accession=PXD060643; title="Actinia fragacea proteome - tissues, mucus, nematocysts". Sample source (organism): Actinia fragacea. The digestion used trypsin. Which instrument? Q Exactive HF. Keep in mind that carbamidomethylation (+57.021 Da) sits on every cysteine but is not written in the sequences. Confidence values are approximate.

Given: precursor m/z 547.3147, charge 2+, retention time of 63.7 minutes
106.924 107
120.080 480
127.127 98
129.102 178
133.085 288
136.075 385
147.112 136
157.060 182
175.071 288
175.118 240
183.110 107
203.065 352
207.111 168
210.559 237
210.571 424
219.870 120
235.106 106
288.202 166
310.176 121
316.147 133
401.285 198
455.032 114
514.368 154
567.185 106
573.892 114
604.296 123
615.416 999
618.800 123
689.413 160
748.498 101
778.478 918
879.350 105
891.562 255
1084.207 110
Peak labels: 175.118 (y1 +R), 288.202 (y2 +L), 401.285 (y3 +L), 514.368 (y4 +I), 615.416 (y5 +T), 778.478 (y6 +Y), 891.562 (y7 +L), 203.065 (b2 +SD), 316.147 (b3 +L), 175.071 (a2), 136.075 (imm Y)
Peptide candidates:
#1 SDLYTILLR | 99%
Mods: none; Chemical formula: C50H84N12O15; Neutral mass: 1092.615 Da